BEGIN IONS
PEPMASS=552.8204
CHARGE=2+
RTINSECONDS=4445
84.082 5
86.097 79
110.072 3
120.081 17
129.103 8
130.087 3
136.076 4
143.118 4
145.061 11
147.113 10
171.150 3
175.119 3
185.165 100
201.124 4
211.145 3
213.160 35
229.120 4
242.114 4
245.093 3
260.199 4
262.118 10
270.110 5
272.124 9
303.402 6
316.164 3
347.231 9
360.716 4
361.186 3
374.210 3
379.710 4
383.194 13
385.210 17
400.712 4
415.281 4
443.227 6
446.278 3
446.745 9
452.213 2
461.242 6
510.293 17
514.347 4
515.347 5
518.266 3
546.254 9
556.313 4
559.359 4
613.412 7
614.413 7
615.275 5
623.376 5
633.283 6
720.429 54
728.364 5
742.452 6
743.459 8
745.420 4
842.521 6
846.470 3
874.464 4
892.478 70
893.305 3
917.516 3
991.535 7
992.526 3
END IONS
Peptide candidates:
  LVD(cam)PLYSIK (prob. 0.90)
Mods: carbamidomethylation on D3 | Intensity explained: 74% | Cleavages seen: 8 of 8 | Species: Homo sapiens | Neutral mass: 1103.626 Da
Assignments: 147.113 y1, 260.199 y2, 347.231 y3, 510.293 y4, 623.376 y5, 720.429 y6, 360.716 y6++, 892.478 y7, 446.745 y7++, 991.535 y8, 213.160 b2, 385.210 b3, 129.103 y1-H2O, 130.087 y1-NH3, 874.464 y7-H2O, 185.165 a2, 201.124 int. SI, 211.145 int. PL, 242.114 int. D(cam)P-CO, 270.110 int. D(cam)P, 272.124 int. VD(cam), 374.210 int. PLY, 383.194 int. D(cam)PL, 461.242 int. PLYS, 546.254 int. D(cam)PLY, 84.082 K-NH3 immonium, 86.097 L/I immonium, 136.076 Y immonium

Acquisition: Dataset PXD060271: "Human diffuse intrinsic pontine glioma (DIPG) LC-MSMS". The sample was sourced from Homo sapiens. The proteins underwent trypsin digestion. How were the spectra acquired? On Q Exactive HF, using HCD.